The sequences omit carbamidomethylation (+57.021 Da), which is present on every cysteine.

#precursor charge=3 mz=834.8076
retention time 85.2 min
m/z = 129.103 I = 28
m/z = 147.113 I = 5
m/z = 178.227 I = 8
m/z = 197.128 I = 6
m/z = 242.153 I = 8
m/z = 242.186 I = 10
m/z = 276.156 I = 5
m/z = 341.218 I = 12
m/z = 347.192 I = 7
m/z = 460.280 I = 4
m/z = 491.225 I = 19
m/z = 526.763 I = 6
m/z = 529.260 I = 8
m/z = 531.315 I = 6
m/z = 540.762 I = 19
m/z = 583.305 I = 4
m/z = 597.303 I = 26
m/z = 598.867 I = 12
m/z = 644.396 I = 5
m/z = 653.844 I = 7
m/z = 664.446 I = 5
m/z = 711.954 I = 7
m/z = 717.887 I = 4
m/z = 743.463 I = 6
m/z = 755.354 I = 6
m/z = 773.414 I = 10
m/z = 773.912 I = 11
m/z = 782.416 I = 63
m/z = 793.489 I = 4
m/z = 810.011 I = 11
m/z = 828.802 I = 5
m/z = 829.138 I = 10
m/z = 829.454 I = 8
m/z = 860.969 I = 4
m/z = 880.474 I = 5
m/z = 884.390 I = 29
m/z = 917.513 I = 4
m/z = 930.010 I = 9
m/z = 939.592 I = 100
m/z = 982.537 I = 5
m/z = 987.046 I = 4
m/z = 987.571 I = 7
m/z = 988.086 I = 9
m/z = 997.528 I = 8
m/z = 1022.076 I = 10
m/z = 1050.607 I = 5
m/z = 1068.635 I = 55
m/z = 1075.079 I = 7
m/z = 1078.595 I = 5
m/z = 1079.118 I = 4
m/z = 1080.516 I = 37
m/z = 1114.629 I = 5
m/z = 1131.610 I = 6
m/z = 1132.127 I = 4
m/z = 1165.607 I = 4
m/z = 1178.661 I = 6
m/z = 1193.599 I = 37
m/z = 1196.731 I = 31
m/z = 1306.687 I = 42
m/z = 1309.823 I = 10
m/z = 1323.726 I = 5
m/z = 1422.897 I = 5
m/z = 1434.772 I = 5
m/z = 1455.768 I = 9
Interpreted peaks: y1 +K 147.113, y2 +E 276.156, y3 +A 347.192, y4 +L 460.280, y5 +A 531.315, y6 +L 644.396, y7 +V 743.463, y9 +PV 939.592, y10 +E 1068.635, y11 +K 1196.731, y11²⁺ 598.867, y12 +L 1309.823, y13 +L 1422.897, y13²⁺ 711.954, y15²⁺ +PV 810.011, y18²⁺ +PEE 987.571, b4 529.260, b6 +PE 755.354, b7 +E 884.390, b8²⁺ +P 491.225, b9 +V 1080.516, b9²⁺ 540.762, b10 +L 1193.599, b10²⁺ 597.303, b11 +L 1306.687, b11²⁺ 653.844, b12 +K 1434.772, b12²⁺ 717.887, b13²⁺ +E 782.416, b15²⁺ +PV 880.474, b16²⁺ +V 930.010, b18²⁺ +LA 1022.076, b19²⁺ +L 1078.595, b21²⁺ +AE 1178.661, y1-H2O 129.103, y10-H2O 1050.607, y20-NH3²⁺ 1114.629, b13-H2O²⁺ 773.414, b13-NH3²⁺ 773.912, a10 1165.607, p-H2O³⁺ 828.802, p-NH3³⁺ 829.138, internal PV 197.128, internal LK 242.186
Interpretation: AWRDPEEPVLLKEPVVLALAEK
Match confidence: 0.99
Could also be: none in contention
Mods: none | Elemental formula: C116H188N28O33 | Mass error: +4.6 ppm | Explained intensity: 85% | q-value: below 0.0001 | Measured neutral mass: 2501.401 Da | Order not fixed by the main ion series: A1-D4, P5-E6, P14-V15

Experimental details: Protein digestion was performed with trypsin. These are HCD spectra acquired on Orbitrap Fusion Lumos.